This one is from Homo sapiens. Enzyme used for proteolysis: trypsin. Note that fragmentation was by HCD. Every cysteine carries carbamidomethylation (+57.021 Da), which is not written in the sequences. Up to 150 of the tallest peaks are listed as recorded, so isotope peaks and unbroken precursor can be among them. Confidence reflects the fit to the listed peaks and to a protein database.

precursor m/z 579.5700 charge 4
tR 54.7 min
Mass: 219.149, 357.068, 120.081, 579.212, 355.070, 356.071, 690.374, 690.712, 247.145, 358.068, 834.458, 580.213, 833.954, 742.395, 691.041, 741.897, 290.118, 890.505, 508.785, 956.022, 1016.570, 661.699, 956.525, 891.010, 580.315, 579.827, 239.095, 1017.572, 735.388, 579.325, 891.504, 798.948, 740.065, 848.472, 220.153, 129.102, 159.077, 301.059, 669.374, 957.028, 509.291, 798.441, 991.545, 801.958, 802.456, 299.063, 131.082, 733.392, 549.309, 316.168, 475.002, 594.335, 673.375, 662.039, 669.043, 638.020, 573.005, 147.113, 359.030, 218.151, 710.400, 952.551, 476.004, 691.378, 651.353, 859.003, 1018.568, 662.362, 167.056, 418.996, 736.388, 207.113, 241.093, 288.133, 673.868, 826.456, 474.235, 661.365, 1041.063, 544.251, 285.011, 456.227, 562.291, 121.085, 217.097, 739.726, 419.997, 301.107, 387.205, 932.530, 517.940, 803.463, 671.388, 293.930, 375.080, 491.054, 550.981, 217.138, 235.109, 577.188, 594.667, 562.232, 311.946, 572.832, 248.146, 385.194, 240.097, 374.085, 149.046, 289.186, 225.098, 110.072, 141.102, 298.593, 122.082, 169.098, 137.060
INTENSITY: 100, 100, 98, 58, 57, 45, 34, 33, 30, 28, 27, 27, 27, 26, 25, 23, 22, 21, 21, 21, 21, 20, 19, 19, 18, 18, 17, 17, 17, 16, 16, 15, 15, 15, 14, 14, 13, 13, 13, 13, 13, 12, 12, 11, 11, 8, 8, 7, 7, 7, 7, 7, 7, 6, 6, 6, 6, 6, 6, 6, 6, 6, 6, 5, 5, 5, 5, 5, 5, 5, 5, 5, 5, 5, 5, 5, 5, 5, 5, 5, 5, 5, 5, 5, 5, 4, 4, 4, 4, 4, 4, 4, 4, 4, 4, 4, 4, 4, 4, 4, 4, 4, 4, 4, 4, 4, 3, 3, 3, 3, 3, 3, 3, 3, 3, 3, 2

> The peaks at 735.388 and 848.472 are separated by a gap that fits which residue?
Subtraction gives 113.084, which matches the residue mass of leucine or isoleucine (L/I) (113.084).

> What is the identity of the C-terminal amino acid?
Lysine [K].

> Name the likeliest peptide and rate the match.
VFSAMLAIHSNKPALWIM[Oxidation]AAK (confidence 99%)

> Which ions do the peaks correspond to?
imm. H = 110.072; imm. F = 120.081; imm. F M+1 = 121.085; y1-H2O = 129.102; internal-SA-CO = 131.082; internal-PA-CO = 141.102; y1 = 147.113; internal-SA = 159.077; internal-PA = 169.098; internal-FS-CO = 207.113; internal-FS-H2O = 217.097; y2 = 218.151; a2 = 219.149; a2 M+1 = 220.153; internal-HS = 225.098; internal-FS = 235.109; b2 = 247.145; b2 M+1 = 248.146; y3 = 289.186; internal-SAM = 290.118; b3-H2O = 316.168; b4-H2O = 387.205; y9++ = 508.785; y9++ M+1 = 509.291; y5 = 549.309; y10++ = 572.832; y18+++ = 661.365; y6-CH4SO = 671.388; y12++ = 673.375; y19+++ = 690.374; y19+++ M+1 = 690.712; y19+++ M+2 = 691.041; y19+++ M+3 = 691.378; y13-NH3++ = 733.392; y6 = 735.388; y6 M+1 = 736.388; y13++ = 741.897; y13++ M+1 = 742.395; y14++ = 798.441; y14++ M+1 = 798.948; y15-CH4SO++ = 801.958; y15-CH4SO++ M+1 = 802.456; y15++ = 833.954; y15++ M+1 = 834.458; y7 = 848.472; y16++ = 890.505; y16++ M+1 = 891.010; y16++ M+2 = 891.504; y17++ = 956.022; y17++ M+1 = 956.525; y17++ M+2 = 957.028; y18++ = 991.545; y9 = 1016.570; y9 M+1 = 1017.572; y9 M+2 = 1018.568